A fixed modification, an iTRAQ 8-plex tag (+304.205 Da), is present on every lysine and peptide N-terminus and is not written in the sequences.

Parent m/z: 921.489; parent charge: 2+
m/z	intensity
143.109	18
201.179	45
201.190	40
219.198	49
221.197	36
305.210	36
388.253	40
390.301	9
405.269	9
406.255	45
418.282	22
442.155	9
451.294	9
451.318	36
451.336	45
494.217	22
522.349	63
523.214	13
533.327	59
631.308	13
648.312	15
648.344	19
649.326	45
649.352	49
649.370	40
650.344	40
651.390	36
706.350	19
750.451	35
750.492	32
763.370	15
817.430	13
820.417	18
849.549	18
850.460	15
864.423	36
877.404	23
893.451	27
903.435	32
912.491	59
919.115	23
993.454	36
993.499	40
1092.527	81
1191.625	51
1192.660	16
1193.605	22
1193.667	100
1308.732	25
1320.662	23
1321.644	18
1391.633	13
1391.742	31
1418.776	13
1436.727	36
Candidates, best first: {"TQDGGTEVVEAK": 0.99}
Modifications: only the fixed ones
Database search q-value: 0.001
Order not shown by the fragments: Q2-D3
Annotated peaks: {"y1": 451.32, "y2": 522.35, "y3": 651.39, "y4": 750.45, "y5": 849.55, "y9": 1193.67, "y11": 1436.73, "b1": 406.26, "b3": 649.35, "b4": 706.35, "b5": 763.37, "b6": 864.42, "b7": 993.45, "b8": 1092.53, "b9": 1191.63, "b10": 1320.66, "p-H2O^2": 912.49, "intact tag": 305.21}

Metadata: Organism of origin: Arachis hypogaea. The sample: run type: fraction series; material: shell; extract: high-pH reversed-phase peptide fraction; itraq channels: mixed treatment conditions. The digesting enzyme was trypsin. The measurements were made on TripleTOF 5600.